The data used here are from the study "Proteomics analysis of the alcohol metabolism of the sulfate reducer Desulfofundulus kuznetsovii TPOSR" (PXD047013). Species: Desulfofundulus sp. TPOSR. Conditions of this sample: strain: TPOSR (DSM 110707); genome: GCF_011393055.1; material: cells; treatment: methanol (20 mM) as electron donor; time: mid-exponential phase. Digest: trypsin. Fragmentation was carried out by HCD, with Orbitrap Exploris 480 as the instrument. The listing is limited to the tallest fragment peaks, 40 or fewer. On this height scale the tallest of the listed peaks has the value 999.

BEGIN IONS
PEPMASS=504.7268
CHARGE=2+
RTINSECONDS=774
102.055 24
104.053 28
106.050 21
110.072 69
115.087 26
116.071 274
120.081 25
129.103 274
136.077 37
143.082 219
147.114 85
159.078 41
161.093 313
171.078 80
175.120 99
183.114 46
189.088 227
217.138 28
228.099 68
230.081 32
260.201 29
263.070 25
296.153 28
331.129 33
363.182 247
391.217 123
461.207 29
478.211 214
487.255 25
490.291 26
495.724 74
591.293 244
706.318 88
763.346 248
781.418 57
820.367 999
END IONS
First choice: STGGDIDGMR
Reliability: 99%
Elemental formula: C38H65N13O17S
Mass error: +4.8 ppm
Bonds covered: 8 of 9
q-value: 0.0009
Precursor neutral mass: 1007.439 Da
Residues whose order the peaks leave open: G8-M9
Peak labels: 175.120: y1 | 363.182: y3 | 478.211: y4 | 591.293: y5 | 296.153: y5++ | 706.318: y6 | 763.346: y7 | 820.367: y8 | 461.207: y9++ | 189.088: b2 | 171.078: b2-H2O | 228.099: b3-H2O | 161.093: a2 | 495.724: prec-H2O++ | 159.078: TG internal | 230.081: GGD internal | 331.129: TGGD internal | 104.053: Imm-M